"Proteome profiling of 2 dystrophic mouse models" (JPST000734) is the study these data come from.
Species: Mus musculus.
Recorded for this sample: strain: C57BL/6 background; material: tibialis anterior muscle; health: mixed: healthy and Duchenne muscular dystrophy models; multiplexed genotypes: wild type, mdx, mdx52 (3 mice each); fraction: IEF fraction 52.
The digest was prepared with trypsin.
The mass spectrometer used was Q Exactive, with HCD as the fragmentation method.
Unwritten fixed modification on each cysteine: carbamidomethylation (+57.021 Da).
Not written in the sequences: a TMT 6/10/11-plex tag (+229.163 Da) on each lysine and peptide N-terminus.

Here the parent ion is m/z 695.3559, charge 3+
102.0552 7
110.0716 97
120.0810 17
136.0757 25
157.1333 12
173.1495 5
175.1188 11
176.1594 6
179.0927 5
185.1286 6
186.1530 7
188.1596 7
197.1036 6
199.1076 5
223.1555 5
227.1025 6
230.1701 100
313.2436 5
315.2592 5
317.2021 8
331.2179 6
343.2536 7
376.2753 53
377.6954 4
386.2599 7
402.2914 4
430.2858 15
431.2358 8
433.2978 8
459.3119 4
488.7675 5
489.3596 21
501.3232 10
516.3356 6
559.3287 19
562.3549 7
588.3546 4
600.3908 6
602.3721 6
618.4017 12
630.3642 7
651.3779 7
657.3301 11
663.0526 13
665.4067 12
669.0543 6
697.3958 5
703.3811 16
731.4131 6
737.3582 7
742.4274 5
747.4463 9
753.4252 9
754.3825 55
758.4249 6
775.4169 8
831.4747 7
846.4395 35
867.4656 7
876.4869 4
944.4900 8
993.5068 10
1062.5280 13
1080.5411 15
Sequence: TVATEDFSHLPPEQQR (confidence 99%)
Error: -3.8 ppm
Precursor neutral mass: 2083.046 Da
Ion assignments:
imm. E: 102.0552
imm. H: 110.0716
imm. F: 120.0810
y1+: 175.1188
PE-CO internal: 199.1076
PE internal: 227.1025
tag ion: 230.1701
b1+: 331.2179
y6++: 377.6954
a2+: 402.2914
b2+: 430.2858
y3+: 431.2358
b3+: 501.3232
b4+: 602.3721
y5+: 657.3301
b5+: 731.4131
y6-NH3+: 737.3582
y6+: 754.3825
b6+: 846.4395
y7+: 867.4656
b7+: 993.5068
b8-H2O+: 1062.5280
b8+: 1080.5411